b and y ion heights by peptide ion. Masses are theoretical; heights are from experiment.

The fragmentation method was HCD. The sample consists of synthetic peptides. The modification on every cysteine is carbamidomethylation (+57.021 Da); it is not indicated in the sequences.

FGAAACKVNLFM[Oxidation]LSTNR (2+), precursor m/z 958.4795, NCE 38
175.119 / 29 [y1]
205.097 / 87 [b2]
276.134 / 100 [b3]
289.162 / 7 [y2]
347.171 / 38 [b4]
390.210 / 29 [y3]
418.208 / 16 [b5]
477.242 / 25 [y4]
578.239 / 8 [b6]
590.326 / 26 [y5]
706.334 / 5 [b7]
737.361 / 7 [y6]
805.403 / 10 [b8]
884.429 / 11 [y7]
919.445 / 4 [b9]
997.514 / 7 [y8]
1032.530 / 4 [b10]
1111.556 / 17 [y9]
1210.625 / 10 [y10]

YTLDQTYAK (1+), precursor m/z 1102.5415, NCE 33
147.113 / 23 [y1]
218.150 / 38 [y2]
265.118 / 63 [b2]
378.202 / 6 [b3]
381.213 / 71 [y3]
482.261 / 100 [y4]
493.229 / 57 [b4]
610.320 / 61 [y5]
621.288 / 27 [b5]
722.336 / 34 [b6]
725.346 / 49 [y6]
838.430 / 28 [y7]
885.399 / 9 [b7]
939.478 / 15 [y8]
956.436 / 6 [b8]

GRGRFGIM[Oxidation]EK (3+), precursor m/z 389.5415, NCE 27
147.113 / 50 [y1]
214.130 / 19 [b2]
316.175 / 6 [b6(2+)]
372.717 / 56 [b7(2+)]
423.191 / 6 [y3]
446.235 / 62 [b8(2+)]
477.247 / 12 [y8(2+)]
510.756 / 100 [b9(2+)]
593.296 / 6 [y5]

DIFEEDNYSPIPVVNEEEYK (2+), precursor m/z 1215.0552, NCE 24
147.113 / 3 [y1]
229.118 / 4 [b2]
310.176 / 8 [y2]
376.187 / 6 [b3]
439.219 / 4 [y3]
505.229 / 7 [b4]
568.261 / 5 [y4]
634.272 / 7 [b5]
697.304 / 6 [y5]
749.299 / 5 [b6]
811.347 / 25 [y6]
863.342 / 8 [b7]
910.415 / 20 [y7]
1009.484 / 1 [y8]
1026.405 / 36 [b8]
1101.000 / 2 [y18(2+)]
1106.536 / 100 [y9]
1113.437 / 22 [b9]
1210.490 / 2 [b10]
1219.620 / 2 [y10]
1316.673 / 52 [y11]
1323.574 / 11 [b11]
1403.705 / 47 [y12]
1519.695 / 2 [b13]
1566.769 / 7 [y13]
1618.764 / 1 [b14]
1680.812 / 3 [y14]
1795.839 / 4 [y15]
1924.881 / 2 [y16]

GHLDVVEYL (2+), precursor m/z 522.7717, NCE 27
132.102 / 31 [y1]
195.088 / 5 [b2]
295.165 / 41 [y2]
308.172 / 6 [b3]
311.171 / 2 [b6(2+)]
375.693 / 4 [b7(2+)]
423.199 / 12 [b4]
424.208 / 4 [y3]
457.224 / 1 [b8(2+)]
522.267 / 31 [b5]
621.336 / 36 [b6]
622.345 / 7 [y5]
750.378 / 100 [b7]
913.441 / 29 [b8]

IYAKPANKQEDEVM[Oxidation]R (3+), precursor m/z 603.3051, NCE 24
175.119 / 4 [y1]
277.155 / 37 [b2]
322.154 / 3 [y2]
348.192 / 15 [b3]
421.223 / 4 [y3]
443.761 / 4 [b8(2+)]
461.700 / 8 [y7(2+)]
476.287 / 4 [b4]
507.790 / 11 [b9(2+)]
525.748 / 6 [y8(2+)]
550.265 / 10 [y4]
572.311 / 11 [b10(2+)]
582.769 / 3 [y9(2+)]
618.288 / 3 [y10(2+)]
629.825 / 12 [b11(2+)]
665.292 / 12 [y5]
666.814 / 100 [y11(2+)]
694.346 / 2 [b12(2+)]
730.862 / 16 [y12(2+)]
766.380 / 68 [y13(2+)]
794.335 / 13 [y6]
847.912 / 23 [y14(2+)]
886.515 / 9 [b8]
922.393 / 7 [y7]

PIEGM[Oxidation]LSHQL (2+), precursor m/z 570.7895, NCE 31
211.144 / 75 [b2]
260.160 / 14 [y2]
340.187 / 26 [b3]
397.219 / 32 [y3]
441.213 / 16 [b8(2+)]
484.251 / 24 [y4]
505.242 / 22 [b9(2+)]
597.336 / 12 [y5]
744.371 / 12 [y6]
801.392 / 45 [y7]
881.419 / 9 [b8]
930.435 / 100 [y8]
1043.519 / 35 [y9]

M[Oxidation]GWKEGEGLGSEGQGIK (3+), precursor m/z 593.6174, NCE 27
147.113 / 6 [y1]
205.064 / 4 [b2]
260.197 / 1 [y2]
316.174 / 2 [y6(2+)]
317.218 / 5 [y3]
359.690 / 6 [y7(2+)]
388.201 / 8 [y8(2+)]
391.143 / 6 [b3]
417.676 / 4 [b7(2+)]
444.743 / 5 [y9(2+)]
446.187 / 16 [b8(2+)]
473.254 / 3 [y10(2+)]
502.298 / 21 [y5]
502.729 / 11 [b9(2+)]
531.240 / 6 [b10(2+)]
566.286 / 10 [y12(2+)]
574.756 / 2 [b11(2+)]
631.341 / 16 [y6]
648.281 / 2 [b5]
694.854 / 4 [y14(2+)]
705.302 / 4 [b6]
718.373 / 25 [y7]
775.394 / 100 [y8]
787.894 / 5 [y15(2+)]
816.405 / 8 [y16(2+)]
834.345 / 9 [b7]
888.479 / 5 [y9]
891.367 / 38 [b8]
945.500 / 8 [y10]
1004.451 / 7 [b9]
1061.472 / 3 [b10]

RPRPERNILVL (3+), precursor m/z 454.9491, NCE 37
132.102 / 81 [y1]
205.635 / 30 [b3(2+)]
231.170 / 27 [y2]
254.161 / 22 [b2]
318.682 / 11 [b5(2+)]
396.733 / 14 [b6(2+)]
453.754 / 46 [b7(2+)]
507.315 / 5 [b4]
510.297 / 62 [b8(2+)]
555.343 / 11 [y9(2+)]
566.839 / 100 [b9(2+)]
603.870 / 43 [y10(2+)]
616.373 / 14 [b10(2+)]
636.358 / 5 [b5]
727.482 / 5 [y6]
953.578 / 32 [y8]

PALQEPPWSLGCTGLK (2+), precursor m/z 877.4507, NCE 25
169.097 / 8 [b2]
282.181 / 10 [b3]
410.240 / 15 [b4]
539.282 / 52 [b5]
578.297 / 1 [y5]
608.313 / 17 [y11(2+)]
635.318 / 6 [y6]
636.335 / 4 [b6]
736.864 / 2 [y13(2+)]
748.402 / 4 [y7]
793.406 / 6 [y14(2+)]
835.434 / 6 [y8]
919.467 / 3 [b8]
1006.499 / 2 [b9]
1118.566 / 8 [y10]
1119.583 / 4 [b10]
1215.619 / 100 [y11]
1344.662 / 16 [y12]
1472.720 / 5 [y13]
1585.804 / 1 [y14]

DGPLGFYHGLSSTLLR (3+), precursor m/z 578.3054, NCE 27
173.056 / 3 [b2]
175.119 / 2 [y1]
270.108 / 17 [b3]
383.193 / 2 [b4]
440.214 / 2 [b5]
492.285 / 13 [y9(2+)]
502.335 / 2 [y4]
573.817 / 9 [y10(2+)]
589.367 / 3 [y5]
647.351 / 12 [y11(2+)]
675.862 / 100 [y12(2+)]
732.404 / 23 [y13(2+)]
780.930 / 9 [y14(2+)]
789.483 / 2 [y7]
846.504 / 9 [y8]
983.563 / 2 [y9]

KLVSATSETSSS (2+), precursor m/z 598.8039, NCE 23
106.050 / 15 [y1]
193.082 / 100 [y2]
242.186 / 7 [b2]
280.114 / 31 [y3]
341.255 / 39 [b3]
381.162 / 21 [y4]
408.727 / 4 [b8(2+)]
428.287 / 8 [b4]
459.251 / 24 [b9(2+)]
499.324 / 22 [b5]
502.767 / 13 [b10(2+)]
510.204 / 4 [y5]
546.283 / 18 [b11(2+)]
597.236 / 12 [y6]
600.372 / 18 [b6]
687.404 / 5 [b7]
698.284 / 8 [y7]
769.321 / 3 [y8]
816.446 / 19 [b8]
856.353 / 11 [y9]
917.494 / 27 [b9]
955.421 / 3 [y10]
1004.526 / 41 [b10]
1091.558 / 7 [b11]